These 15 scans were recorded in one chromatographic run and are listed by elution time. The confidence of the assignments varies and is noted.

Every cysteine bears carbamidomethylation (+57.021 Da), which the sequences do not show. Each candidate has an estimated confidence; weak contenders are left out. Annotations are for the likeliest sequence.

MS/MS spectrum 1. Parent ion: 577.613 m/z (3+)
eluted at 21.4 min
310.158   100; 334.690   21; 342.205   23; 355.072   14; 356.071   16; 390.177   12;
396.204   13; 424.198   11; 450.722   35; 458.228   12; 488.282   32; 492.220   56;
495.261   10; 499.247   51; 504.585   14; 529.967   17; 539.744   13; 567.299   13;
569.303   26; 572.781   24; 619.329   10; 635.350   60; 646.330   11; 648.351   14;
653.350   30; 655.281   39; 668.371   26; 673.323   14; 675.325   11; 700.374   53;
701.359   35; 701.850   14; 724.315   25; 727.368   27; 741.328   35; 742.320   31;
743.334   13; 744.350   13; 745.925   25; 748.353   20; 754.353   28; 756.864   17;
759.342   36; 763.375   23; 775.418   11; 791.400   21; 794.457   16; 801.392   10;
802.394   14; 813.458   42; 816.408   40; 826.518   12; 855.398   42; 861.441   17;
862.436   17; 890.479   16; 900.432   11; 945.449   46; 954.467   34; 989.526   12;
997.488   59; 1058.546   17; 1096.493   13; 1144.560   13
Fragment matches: 488.28 -> y4+; 635.35 -> y5+; 989.53 -> y6+; 495.26 -> y6++; 492.22 -> b4+; 655.28 -> b5+; 742.32 -> b6+; 1096.49 -> b7+; 743.33 -> b10++; 1058.55 -> y7-H2O+; 724.32 -> b6-H2O+; 539.74 -> b7-H2O++; 390.18 -> FNQ internal; 744.35 -> K(+226.08)FNQ internal
Proposed sequence: RGYDYSK(+226.08)FNQVK (prob. 90%)
Calculated mass: 1729.8246 Da | Bonds covered: 6 of 11 | Precursor neutral mass: 1729.817 Da | Stretches of unproven order: R1-D4, N9-Q10, V11-K12

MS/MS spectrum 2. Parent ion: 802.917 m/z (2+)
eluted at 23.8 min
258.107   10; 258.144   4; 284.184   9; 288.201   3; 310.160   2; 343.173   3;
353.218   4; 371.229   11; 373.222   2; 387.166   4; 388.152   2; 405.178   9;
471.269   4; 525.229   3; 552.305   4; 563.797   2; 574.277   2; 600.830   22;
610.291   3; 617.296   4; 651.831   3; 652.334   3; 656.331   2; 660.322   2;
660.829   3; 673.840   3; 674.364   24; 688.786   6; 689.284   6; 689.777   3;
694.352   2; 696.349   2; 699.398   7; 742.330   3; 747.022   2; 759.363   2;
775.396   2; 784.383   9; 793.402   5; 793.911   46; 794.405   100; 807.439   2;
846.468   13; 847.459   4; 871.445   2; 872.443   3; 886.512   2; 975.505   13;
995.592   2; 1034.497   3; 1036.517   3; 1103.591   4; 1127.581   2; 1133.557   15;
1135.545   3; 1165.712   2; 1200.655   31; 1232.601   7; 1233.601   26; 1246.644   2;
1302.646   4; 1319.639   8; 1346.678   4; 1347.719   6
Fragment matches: 288.20 -> y2+; 699.40 -> y4+; 846.47 -> y5+; 975.51 -> y6+; 1103.59 -> y7+; 552.31 -> y7++; 1200.66 -> y8+; 600.83 -> y8++; 1347.72 -> y9+; 674.36 -> y9++; 258.11 -> b2+; 405.18 -> b3+; 759.36 -> b6+; 387.17 -> b3-H2O+; 388.15 -> b3-NH3+; 742.33 -> b6-NH3+; 793.91 -> prec-H2O++; 794.41 -> prec-NH3++; 258.14 -> KE internal; 373.22 -> FPK internal
Proposed sequence: QEFPKEFGK(+226.08)IR (prob. 90%)
Calculated mass: 1603.8181 Da | Bonds covered: 7 of 10 | Precursor neutral mass: 1603.819 Da | Stretches of unproven order: Q1-E2, G8-K9, I10-R11

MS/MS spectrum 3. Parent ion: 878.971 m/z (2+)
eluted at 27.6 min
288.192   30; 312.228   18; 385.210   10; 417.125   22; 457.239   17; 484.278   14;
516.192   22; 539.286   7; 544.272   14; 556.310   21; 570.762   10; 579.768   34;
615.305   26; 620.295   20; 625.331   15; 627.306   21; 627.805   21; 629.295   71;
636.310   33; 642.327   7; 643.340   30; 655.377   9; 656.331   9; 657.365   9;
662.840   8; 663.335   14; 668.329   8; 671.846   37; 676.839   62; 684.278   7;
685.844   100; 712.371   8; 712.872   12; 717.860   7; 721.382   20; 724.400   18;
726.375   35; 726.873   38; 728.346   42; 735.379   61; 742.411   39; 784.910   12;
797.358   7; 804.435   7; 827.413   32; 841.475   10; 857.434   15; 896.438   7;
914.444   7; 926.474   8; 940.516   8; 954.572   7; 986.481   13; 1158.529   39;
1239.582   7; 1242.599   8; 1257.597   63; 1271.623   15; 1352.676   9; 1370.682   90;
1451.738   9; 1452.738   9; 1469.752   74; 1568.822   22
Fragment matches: 288.19 -> y3+; 556.31 -> b5+; 643.34 -> b6+; 742.41 -> b7+; 857.43 -> b8+; 986.48 -> b9+; 1158.53 -> b11+; 579.77 -> b11++; 1257.60 -> b12+; 1370.68 -> b13+; 685.84 -> b13++; 1469.75 -> b14+; 735.38 -> b14++; 1568.82 -> b15+; 784.91 -> b15++; 539.29 -> b5-NH3+; 625.33 -> b6-H2O+; 724.40 -> b7-H2O+; 570.76 -> b11-H2O++; 1239.58 -> b12-H2O+; 620.30 -> b12-H2O++; 1352.68 -> b13-H2O+; 676.84 -> b13-H2O++; 1451.74 -> b14-H2O+; 726.38 -> b14-H2O++; 312.23 -> VLV internal; 385.21 -> GDVL internal; 417.13 -> N(+0.98)EGD internal; 457.24 -> KEAQ internal; 726.87 -> b14-H2O++ isotope; 1452.74 -> b14-H2O+ isotope
Proposed sequence: VKEAQSVN(+0.98)EGDVLVVLG (prob. 99%)
Calculated mass: 1755.9254 Da | Bonds covered: 10 of 16 | Precursor neutral mass: 1755.927 Da | Stretches of unproven order: V1-Q5, G10-D11, L16-G17

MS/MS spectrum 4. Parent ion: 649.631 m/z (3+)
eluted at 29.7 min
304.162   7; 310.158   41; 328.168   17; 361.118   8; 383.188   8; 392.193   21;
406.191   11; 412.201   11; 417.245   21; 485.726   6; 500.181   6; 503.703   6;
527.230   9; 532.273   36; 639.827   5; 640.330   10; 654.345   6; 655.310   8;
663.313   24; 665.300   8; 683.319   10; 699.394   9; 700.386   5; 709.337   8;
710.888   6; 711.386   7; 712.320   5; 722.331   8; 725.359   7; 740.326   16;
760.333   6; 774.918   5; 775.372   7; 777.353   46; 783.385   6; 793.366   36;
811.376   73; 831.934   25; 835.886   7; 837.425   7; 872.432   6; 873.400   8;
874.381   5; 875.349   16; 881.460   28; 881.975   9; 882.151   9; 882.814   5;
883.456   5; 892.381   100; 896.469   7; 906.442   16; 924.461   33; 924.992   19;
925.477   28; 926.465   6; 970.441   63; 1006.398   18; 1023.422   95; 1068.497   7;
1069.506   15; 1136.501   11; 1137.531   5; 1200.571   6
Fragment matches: 304.16 -> y2+; 417.25 -> y3+; 532.27 -> y4+; 663.31 -> y5+; 777.35 -> y6+; 892.38 -> y7+; 1023.42 -> y8+; 1136.50 -> y9+; 412.20 -> b2+; 527.23 -> b3+; 683.32 -> b5+; 811.38 -> b7+; 406.19 -> b7++; 924.46 -> b8+; 760.33 -> y6-NH3+; 875.35 -> y7-NH3+; 1006.40 -> y8-NH3+; 503.70 -> y8-NH3++; 665.30 -> b5-H2O+; 722.33 -> b6-H2O+; 793.37 -> b7-H2O+; 906.44 -> b8-H2O+; 783.39 -> a7+; 896.47 -> a8+; 361.12 -> MDN internal
Proposed sequence: GK(+226.08)DGVGAIMDNMDLER (prob. 90%)
Calculated mass: 1945.8696 Da | Bonds covered: 11 of 15 | Precursor neutral mass: 1945.871 Da | Stretches of unproven order: G1-K2, G4-V5, G6-A7, E15-R16

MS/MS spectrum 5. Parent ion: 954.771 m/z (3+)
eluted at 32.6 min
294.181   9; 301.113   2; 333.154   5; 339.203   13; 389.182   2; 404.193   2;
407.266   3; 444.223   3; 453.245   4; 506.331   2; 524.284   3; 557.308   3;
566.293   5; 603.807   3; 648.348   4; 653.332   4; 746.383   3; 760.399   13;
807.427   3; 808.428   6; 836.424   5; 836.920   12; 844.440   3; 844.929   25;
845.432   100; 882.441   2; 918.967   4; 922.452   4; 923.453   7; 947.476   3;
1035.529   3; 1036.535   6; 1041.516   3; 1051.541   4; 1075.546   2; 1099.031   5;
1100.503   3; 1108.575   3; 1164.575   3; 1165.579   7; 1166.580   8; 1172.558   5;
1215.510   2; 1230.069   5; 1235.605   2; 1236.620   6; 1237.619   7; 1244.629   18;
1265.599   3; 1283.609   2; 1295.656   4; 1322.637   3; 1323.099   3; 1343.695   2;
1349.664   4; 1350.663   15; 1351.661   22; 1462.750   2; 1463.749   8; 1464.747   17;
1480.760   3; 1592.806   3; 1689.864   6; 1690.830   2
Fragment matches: 947.48 -> y8+; 1244.63 -> y11+; 1343.70 -> y12+; 1480.76 -> y13+; 1041.52 -> y19++; 1099.03 -> y20++; 1172.56 -> y21++; 1230.07 -> y22++; 1265.60 -> y23++; 333.15 -> b3+; 404.19 -> b4+; 1462.75 -> y13-H2O+; 1463.75 -> y13-NH3+; 882.44 -> y16-H2O++
Proposed sequence: AFNADFDGDQMAVHVPLSIEAQMEAR (prob. 90%)
Calculated mass: 2861.3113 Da | Bonds covered: 9 of 25 | Precursor neutral mass: 2861.291 Da | Stretches of unproven order: A1-N3, G8-V13, P16-S18, I19-R26

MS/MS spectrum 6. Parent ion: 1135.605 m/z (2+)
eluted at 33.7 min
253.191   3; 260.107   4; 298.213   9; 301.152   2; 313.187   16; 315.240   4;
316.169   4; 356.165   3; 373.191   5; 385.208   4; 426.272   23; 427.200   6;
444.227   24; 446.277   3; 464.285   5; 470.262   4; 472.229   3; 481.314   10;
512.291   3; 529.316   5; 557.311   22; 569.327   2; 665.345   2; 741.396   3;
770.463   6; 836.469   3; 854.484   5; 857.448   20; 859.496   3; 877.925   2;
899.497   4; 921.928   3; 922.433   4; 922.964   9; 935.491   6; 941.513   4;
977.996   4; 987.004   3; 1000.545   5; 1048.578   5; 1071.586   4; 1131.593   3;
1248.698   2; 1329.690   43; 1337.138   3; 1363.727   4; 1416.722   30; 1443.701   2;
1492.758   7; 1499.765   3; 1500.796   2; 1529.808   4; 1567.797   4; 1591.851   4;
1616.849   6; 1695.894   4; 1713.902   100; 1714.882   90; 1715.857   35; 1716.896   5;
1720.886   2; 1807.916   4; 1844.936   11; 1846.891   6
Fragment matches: 373.19 -> y1+; 770.46 -> y5+; 899.50 -> y6+; 1000.55 -> y7+; 1131.59 -> y8+; 1329.69 -> y10+; 665.35 -> y10++; 1416.72 -> y11+; 1529.81 -> y12+; 1616.85 -> y13+; 1713.90 -> y14+; 857.45 -> y14++; 1844.94 -> y15+; 922.96 -> y15++; 987.00 -> y16++; 298.21 -> b3+; 426.27 -> b4+; 557.31 -> b5+; 741.40 -> b7+; 854.48 -> b8+; 941.51 -> b9+; 356.17 -> y1-NH3+; 1695.89 -> y14-H2O+; 978.00 -> y16-H2O++; 836.47 -> b8-H2O+; 529.32 -> a5+; 260.11 -> QM internal; 313.19 -> AIQ internal; 385.21 -> PSLS internal; 444.23 -> AIQM internal
Proposed sequence: IAIQMPSLSPTMTEGKIVK(+226.08) (prob. 80%); IAIQMPSLSPTMTEGK(+226.08)IVK (prob. 5%)
Precursor neutral mass: 2269.195 Da

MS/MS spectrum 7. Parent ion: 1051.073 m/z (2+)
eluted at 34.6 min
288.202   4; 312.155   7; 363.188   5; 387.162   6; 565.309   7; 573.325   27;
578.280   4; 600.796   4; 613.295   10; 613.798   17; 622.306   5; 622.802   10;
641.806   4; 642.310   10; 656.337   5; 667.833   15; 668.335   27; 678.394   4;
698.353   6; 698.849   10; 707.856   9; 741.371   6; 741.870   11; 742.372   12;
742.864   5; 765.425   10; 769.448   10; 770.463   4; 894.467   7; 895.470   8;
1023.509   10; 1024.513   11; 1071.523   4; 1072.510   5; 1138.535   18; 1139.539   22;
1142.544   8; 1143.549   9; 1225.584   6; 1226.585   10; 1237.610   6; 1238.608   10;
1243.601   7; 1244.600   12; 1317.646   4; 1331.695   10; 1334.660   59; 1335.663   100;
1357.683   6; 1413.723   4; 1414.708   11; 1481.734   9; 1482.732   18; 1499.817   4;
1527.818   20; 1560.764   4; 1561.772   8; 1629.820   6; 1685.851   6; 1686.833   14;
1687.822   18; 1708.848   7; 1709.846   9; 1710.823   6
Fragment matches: 363.19 -> y3+; 573.33 -> y5+; 769.45 -> y7+; 387.16 -> b3+; 1331.70 -> b12+; 1527.82 -> b14+; 1499.82 -> a14+
Proposed sequence: RDDGVVQLSFTLPVPLSEK as its M+1 isotope (prob. 70%)
Precursor neutral mass: 2100.131 Da (M+1 peak)

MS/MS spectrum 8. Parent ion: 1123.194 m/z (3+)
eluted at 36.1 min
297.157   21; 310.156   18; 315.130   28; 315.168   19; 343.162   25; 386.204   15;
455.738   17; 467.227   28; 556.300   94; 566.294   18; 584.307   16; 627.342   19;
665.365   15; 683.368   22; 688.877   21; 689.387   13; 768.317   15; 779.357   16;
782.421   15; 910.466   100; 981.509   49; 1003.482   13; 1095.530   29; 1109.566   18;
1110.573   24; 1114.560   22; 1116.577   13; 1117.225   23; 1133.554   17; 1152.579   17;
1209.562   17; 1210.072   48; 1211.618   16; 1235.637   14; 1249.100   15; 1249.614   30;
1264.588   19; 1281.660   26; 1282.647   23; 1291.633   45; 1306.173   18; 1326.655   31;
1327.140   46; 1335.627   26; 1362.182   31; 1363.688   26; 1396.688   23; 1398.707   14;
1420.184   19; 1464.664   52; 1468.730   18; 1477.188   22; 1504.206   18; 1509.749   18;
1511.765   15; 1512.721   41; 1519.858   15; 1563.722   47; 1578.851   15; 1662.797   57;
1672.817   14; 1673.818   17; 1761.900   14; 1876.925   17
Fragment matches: 556.30 -> y4+; 627.34 -> y5+; 910.47 -> y7+; 455.74 -> y7++; 981.51 -> y8+; 1109.57 -> y9+; 1281.66 -> y11+; 1396.69 -> y12+; 1509.75 -> y13+; 1672.82 -> y14+; 1876.93 -> y16+; 1152.58 -> y21++; 1210.07 -> y22++; 1291.63 -> y23++; 1327.14 -> y24++; 1420.18 -> y26++; 1477.19 -> y27++; 1512.72 -> y28++; 343.16 -> b4+; 1504.21 -> y28-NH3++; 768.32 -> b9-NH3+; 315.17 -> a4+; 297.16 -> QAP internal; 315.13 -> GQ(+0.98)GA internal; 1110.57 -> y9+ isotope; 1673.82 -> y14+ isotope
Proposed sequence: GDAVANDAAYDLGQ(+0.98)GAGFYLDATQAPWAPHFR as its M+1 isotope (prob. 30%); GDAVAN(+0.98)DAAYDLGQGAGFYLDATQAPWAPHFR as its M+1 isotope (prob. 30%); GDAVANDAAYDLGQGAGFYLDATQAPWAPHFR as its M+2 isotope (prob. 25%)
Precursor neutral mass: 3366.560 Da (M+1 peak)

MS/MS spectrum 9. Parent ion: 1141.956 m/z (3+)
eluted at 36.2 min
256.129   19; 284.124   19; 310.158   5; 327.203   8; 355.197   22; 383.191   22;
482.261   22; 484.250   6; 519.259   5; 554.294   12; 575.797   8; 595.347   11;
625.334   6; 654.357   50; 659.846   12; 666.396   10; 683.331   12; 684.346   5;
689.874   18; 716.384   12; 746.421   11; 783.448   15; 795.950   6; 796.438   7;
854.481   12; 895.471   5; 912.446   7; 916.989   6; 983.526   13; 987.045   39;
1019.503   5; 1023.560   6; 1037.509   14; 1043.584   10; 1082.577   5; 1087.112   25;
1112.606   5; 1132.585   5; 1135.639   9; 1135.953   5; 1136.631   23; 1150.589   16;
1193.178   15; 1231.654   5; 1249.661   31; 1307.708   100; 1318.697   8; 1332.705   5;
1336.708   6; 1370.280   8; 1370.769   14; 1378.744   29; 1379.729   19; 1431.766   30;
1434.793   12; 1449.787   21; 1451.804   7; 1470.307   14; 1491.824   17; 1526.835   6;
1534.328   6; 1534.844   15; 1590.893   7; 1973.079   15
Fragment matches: 783.45 -> y7+; 854.48 -> y8+; 983.53 -> y9+; 1307.71 -> y12+; 654.36 -> y12++; 1378.74 -> y13+; 689.87 -> y13++; 1491.82 -> y14+; 746.42 -> y14++; 1590.89 -> y15+; 795.95 -> y15++; 1973.08 -> y19+; 987.05 -> y19++; 1043.58 -> y20++; 1087.11 -> y21++; 1136.63 -> y22++; 1193.18 -> y23++; 1370.28 -> y24++; 1434.79 -> y25++; 1470.31 -> y26++; 1534.33 -> y27++; 256.13 -> b3+; 355.20 -> b4+; 554.29 -> b6+; 683.33 -> b7+; 1037.51 -> b8+; 519.26 -> b8++; 1150.59 -> b9+; 575.80 -> b9++; 1249.66 -> b10+; 625.33 -> b10++; 1336.71 -> b11+; 1449.79 -> b12+; 1019.50 -> b8-H2O+; 1132.59 -> b9-H2O+; 1231.65 -> b10-H2O+; 1318.70 -> b11-H2O+; 659.85 -> b11-H2O++; 1431.77 -> b12-H2O+; 716.38 -> b12-H2O++; 327.20 -> a4+; 284.12 -> PAD internal; 383.19 -> PADV internal; 482.26 -> PADVV internal; 595.35 -> PADVVL internal
Proposed sequence: SPAVQAEK(+226.08)LVSIPADVVLAPQVEAPRQPTGK as its M+2 isotope (prob. 85%)
Calculated mass: 3420.8439 Da | Bonds covered: 17 of 30 | Precursor neutral mass: 3422.846 Da (M+2 peak) | Stretches of unproven order: S1-A3, P13-V16, P20-V22, P25-K31

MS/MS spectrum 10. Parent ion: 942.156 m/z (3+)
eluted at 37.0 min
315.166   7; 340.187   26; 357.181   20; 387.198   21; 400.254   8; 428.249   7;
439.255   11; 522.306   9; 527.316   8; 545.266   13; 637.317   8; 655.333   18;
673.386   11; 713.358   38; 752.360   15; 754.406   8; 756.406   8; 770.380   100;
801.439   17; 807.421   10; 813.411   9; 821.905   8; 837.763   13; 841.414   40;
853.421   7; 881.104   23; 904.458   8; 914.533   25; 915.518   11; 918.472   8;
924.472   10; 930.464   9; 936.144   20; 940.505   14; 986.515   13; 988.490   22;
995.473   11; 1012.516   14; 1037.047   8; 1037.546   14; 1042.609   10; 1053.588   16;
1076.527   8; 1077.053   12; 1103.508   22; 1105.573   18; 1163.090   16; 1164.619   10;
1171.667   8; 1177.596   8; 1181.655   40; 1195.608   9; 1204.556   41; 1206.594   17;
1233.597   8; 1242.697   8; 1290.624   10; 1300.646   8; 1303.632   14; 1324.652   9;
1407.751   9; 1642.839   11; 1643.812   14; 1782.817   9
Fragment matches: 673.39 -> y6+; 801.44 -> y7+; 914.53 -> y8+; 1042.61 -> y9+; 1171.67 -> y10+; 1242.70 -> y11+; 986.52 -> y18++; 1037.05 -> y19++; 1105.57 -> y20++; 1163.09 -> y21++; 837.76 -> y23+++; 918.47 -> y25+++; 752.36 -> b7+; 853.42 -> b8+; 995.47 -> b10+; 1195.61 -> b12+; 1324.65 -> b13+; 1782.82 -> b17+; 1076.53 -> b20++; 1233.60 -> b23++; 1177.60 -> b12-H2O+; 1103.51 -> b21-NH3++; 936.14 -> prec-H2O+++; 357.18 -> NEL internal; 1037.55 -> y19++ isotope
Proposed sequence: ALESVDHTAASIEEEAEKIQANELVK (prob. 90%)
Calculated mass: 2823.4138 Da | Bonds covered: 16 of 25 | Precursor neutral mass: 2823.446 Da | Stretches of unproven order: L2-E3, S4-V5, S11-I12, A21-E23, L24-K26
Looks chimeric with: GISGIVDQGLLQPELVTDFAGPAGTPDR (3+, m/z 941.82): 315.17 -> b4+; 387.20 -> y3+; 428.25 -> b5+; 545.27 -> y5+; 713.36 -> y7+; 770.38 -> y8+; 841.41 -> y9+; 988.49 -> y10+; 1181.66 -> b12+; 1204.56 -> y12+; 1303.63 -> y13+; 1407.75 -> b14+

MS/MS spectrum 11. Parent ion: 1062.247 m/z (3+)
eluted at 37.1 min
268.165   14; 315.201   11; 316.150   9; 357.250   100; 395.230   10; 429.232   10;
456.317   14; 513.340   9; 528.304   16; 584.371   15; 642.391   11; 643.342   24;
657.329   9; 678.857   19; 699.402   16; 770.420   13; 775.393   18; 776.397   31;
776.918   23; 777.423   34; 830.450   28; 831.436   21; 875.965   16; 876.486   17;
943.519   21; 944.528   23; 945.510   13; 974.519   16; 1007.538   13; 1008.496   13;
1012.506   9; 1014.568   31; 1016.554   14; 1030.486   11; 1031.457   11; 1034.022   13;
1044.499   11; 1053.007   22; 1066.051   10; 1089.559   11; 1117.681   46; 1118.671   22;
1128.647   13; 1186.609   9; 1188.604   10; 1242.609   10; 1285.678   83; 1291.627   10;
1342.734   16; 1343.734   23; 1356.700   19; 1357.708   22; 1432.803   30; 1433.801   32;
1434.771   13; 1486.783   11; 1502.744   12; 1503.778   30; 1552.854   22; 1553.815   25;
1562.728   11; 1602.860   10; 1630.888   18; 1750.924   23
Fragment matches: 974.52 -> y9+; 1089.56 -> y10+; 1188.60 -> y11+; 1285.68 -> y12+; 643.34 -> y12++; 1356.70 -> y13+; 678.86 -> y13++; 1552.85 -> y15+; 776.92 -> y15++; 1750.92 -> y17+; 875.97 -> y17++; 1117.68 -> b11+; 1432.80 -> b14+; 1630.89 -> b16+; 268.17 -> PVA internal; 395.23 -> PTPV internal; 777.42 -> y15++ isotope; 1357.71 -> y13+ isotope; 1433.80 -> b14+ isotope
Proposed sequence: APRPLLEVLGAPSMPTPVAPVDGSETLAQLR as its M+2 isotope (prob. 90%)
Calculated mass: 3181.7169 Da | Bonds covered: 8 of 30 | Precursor neutral mass: 3183.719 Da (M+2 peak) | Stretches of unproven order: A1-A11, P12-M14, P15-T16, P17-V18, G23-R31

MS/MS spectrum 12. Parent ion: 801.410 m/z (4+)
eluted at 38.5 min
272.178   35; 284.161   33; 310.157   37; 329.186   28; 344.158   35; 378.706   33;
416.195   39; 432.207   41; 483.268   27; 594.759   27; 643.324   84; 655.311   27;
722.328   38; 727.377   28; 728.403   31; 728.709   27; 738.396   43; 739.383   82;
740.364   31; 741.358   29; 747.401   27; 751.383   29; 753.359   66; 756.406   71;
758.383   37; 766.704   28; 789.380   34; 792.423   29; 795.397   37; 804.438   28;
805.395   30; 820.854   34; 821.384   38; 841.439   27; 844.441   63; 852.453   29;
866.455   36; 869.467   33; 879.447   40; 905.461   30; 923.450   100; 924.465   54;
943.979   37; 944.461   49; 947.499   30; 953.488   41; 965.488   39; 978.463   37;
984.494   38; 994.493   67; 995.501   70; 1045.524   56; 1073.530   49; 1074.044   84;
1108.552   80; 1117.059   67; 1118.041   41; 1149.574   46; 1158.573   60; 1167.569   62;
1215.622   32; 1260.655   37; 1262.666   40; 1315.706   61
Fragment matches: 805.40 -> y7+; 1315.71 -> y12+; 751.38 -> y13++; 879.45 -> y16++; 943.98 -> y17++; 994.49 -> y18++; 1073.53 -> y20++; 1117.06 -> y21++; 1167.57 -> y22++; 329.19 -> b3+; 643.32 -> b5+; 756.41 -> b6+; 1215.62 -> b11+; 1108.55 -> y21-NH3++; 1158.57 -> y22-H2O++; 738.40 -> b6-H2O+; 739.38 -> b6-NH3+; 852.45 -> b7-NH3+; 284.16 -> ST(-18.01)L internal; 344.16 -> NTQ internal; 416.20 -> TQW internal
Proposed sequence: INTQWLLTSGTTEANAWKST(-18.01)LVGHDTFTK (prob. 20%); INTQWLLTSGTTEANAWKS(-18.01)TLVGHDTFTK (prob. 15%)
Precursor neutral mass: 3201.611 Da

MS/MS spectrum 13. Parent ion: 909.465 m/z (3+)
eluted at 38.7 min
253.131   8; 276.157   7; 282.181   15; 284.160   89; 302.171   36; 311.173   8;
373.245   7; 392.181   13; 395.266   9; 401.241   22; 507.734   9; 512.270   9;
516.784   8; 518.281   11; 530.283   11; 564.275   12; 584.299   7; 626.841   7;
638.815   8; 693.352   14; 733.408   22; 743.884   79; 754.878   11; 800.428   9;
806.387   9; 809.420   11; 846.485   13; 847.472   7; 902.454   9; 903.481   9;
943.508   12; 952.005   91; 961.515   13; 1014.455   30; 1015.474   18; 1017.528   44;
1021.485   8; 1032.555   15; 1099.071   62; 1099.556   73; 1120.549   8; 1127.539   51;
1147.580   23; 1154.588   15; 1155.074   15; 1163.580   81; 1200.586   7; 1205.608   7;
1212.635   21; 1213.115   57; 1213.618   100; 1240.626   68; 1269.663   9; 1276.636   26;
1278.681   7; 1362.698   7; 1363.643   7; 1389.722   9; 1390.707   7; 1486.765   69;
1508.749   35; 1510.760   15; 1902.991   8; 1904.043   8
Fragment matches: no assignments
Proposed sequence: no reliable match
Precursor neutral mass: 2725.373 Da

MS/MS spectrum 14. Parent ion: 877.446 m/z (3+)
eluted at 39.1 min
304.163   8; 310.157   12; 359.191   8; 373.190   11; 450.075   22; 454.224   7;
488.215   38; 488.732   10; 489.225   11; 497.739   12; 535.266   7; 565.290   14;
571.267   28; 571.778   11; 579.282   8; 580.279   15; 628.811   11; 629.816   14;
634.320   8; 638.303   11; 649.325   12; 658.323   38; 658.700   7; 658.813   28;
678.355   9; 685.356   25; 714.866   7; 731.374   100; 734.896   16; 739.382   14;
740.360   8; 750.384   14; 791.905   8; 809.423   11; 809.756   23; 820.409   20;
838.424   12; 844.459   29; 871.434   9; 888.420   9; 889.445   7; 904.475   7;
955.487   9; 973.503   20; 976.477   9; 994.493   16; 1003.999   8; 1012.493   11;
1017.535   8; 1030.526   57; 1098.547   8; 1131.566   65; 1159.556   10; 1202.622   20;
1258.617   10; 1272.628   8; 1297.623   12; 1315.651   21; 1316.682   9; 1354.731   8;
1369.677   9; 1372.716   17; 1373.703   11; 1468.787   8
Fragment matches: 359.19 -> y3+; 634.32 -> y5+; 731.37 -> y6+; 844.46 -> y7+; 973.50 -> y8+; 1030.53 -> y9+; 1131.57 -> y10+; 1202.62 -> y11+; 1372.72 -> y13+; 638.30 -> b4+; 838.42 -> b6+; 1012.49 -> b8+; 1159.56 -> b9+; 580.28 -> b9++; 1258.62 -> b10+; 629.82 -> b10++; 1315.65 -> b11+; 658.32 -> b11++; 714.87 -> b12++; 750.38 -> b13++; 955.49 -> y8-H2O+; 678.36 -> y13-NH3++; 820.41 -> b6-H2O+; 454.22 -> b7-H2O++; 497.74 -> b8-H2O++; 571.27 -> b9-H2O++; 1297.62 -> b11-H2O+; 649.33 -> b11-H2O++; 791.91 -> b14-H2O++; 871.43 -> prec-H2O+++; 373.19 -> PFQ internal; 488.22 -> PFQD internal; 739.38 -> PK(+226.08)TVS internal
Proposed sequence: DAPK(+226.08)TVSSFVGLATGELPFQDPK (prob. 50%)
Precursor neutral mass: 2629.316 Da

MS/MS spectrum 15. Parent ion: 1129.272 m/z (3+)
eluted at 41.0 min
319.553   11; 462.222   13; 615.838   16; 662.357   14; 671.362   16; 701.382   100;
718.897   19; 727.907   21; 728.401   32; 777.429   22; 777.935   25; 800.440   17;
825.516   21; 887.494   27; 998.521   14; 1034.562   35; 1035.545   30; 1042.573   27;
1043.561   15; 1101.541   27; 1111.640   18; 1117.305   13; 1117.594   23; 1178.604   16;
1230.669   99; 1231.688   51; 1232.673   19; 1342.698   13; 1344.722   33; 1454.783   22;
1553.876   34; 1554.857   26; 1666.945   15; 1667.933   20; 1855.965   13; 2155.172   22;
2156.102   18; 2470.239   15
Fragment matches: 701.38 -> y7+; 800.44 -> y8+; 887.49 -> y9+; 1034.56 -> y10+; 1230.67 -> y12+; 615.84 -> y12++; 1344.72 -> y13+; 671.36 -> b13++; 1454.78 -> b14+; 727.91 -> b14++; 1553.88 -> b15+; 777.43 -> b15++; 1666.95 -> b16+; 2155.17 -> b20+; 1342.70 -> b25++; 662.36 -> b13-H2O++; 718.90 -> b14-H2O++; 1117.59 -> b21-H2O++; 777.94 -> b15++ isotope
Proposed sequence: ALVEDITAGRVDTLVITSWNPVFSVPADTGLK as its M+1 isotope (prob. 90%)
Calculated mass: 3383.7977 Da | Bonds covered: 10 of 31 | Precursor neutral mass: 3384.794 Da (M+1 peak) | Stretches of unproven order: A1-T13, T17-W19, P21-V22, P26-K32

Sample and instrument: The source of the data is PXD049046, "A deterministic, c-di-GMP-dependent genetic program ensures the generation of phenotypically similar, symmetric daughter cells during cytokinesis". The sample was prepared from Myxococcus xanthus. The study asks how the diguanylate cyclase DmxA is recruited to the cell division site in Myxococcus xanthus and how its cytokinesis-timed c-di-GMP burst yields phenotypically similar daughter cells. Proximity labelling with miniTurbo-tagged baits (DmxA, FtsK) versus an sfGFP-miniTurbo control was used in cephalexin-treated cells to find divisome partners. Cells with biotin 100 µM and cephalexin 35 µg/ml for 4 h; RIPA lysis, streptavidin bead enrichment, on-bead trypsin digest, C18 desalting; nanoLC C18 40 min gradient, Orbitrap Exploris 480, data-dependent acquisition. Sample conditions: material: cells; treatment: biotin 100 µM and cephalexin 35 µg/ml; time: 4 h; medium: 1% CTT liquid medium; extract: streptavidin enrichment of biotinylated proteins, on-bead tryptic digest. Digestion enzyme: trypsin. Fragmentation by HCD; spectra measured on Orbitrap Exploris 480.